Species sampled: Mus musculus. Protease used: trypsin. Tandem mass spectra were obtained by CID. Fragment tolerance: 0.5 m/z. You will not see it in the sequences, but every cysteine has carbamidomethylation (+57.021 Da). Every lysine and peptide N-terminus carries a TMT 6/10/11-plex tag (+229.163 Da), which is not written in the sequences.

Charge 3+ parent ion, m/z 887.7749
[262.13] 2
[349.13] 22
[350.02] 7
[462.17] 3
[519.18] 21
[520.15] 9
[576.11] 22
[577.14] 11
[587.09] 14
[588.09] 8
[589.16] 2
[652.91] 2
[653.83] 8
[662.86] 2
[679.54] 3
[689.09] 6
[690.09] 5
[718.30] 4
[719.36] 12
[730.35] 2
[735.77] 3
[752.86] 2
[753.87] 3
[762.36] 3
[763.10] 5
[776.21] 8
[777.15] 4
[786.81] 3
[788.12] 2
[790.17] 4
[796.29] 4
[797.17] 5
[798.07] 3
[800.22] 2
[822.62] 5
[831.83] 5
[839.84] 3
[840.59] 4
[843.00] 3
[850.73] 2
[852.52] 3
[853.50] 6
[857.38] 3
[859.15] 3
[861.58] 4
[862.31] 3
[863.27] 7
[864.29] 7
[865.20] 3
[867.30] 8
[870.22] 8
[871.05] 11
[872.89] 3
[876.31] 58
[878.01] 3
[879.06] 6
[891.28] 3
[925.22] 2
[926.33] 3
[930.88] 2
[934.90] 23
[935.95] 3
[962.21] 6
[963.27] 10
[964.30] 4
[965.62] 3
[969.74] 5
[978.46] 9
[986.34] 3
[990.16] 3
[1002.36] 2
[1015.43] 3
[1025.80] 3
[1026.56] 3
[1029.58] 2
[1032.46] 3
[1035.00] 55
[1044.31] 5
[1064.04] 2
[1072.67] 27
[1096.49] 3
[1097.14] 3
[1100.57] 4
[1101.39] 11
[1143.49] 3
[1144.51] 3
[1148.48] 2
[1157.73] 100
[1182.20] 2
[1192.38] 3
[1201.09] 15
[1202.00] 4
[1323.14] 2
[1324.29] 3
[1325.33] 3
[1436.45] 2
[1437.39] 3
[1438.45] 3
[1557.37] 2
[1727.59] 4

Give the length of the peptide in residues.
23 residues in total.

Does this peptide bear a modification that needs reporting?
No, nothing to report.

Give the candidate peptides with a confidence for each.
DLEPDYPTYLSSSTSSIGGISSR - 0.99

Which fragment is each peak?
- 262.13: y2
- 349.13: y3
- 462.17: y4
- 519.18: y5
- 576.11: y6
- 689.09: y7
- 776.21: y8
- 863.27: y9
- 587.09: b3
- 962.21: b6
- 1436.45: b10
- 762.36: b11 2+
- 934.90: b15-H2O 2+ or b15-NH3 2+
- 1035.00: b17-H2O 2+ or b17-NH3 2+
- 350.02: y3 M+1
- 520.15: y5 M+1
- 577.14: y6 M+1
- 777.15: y8 M+1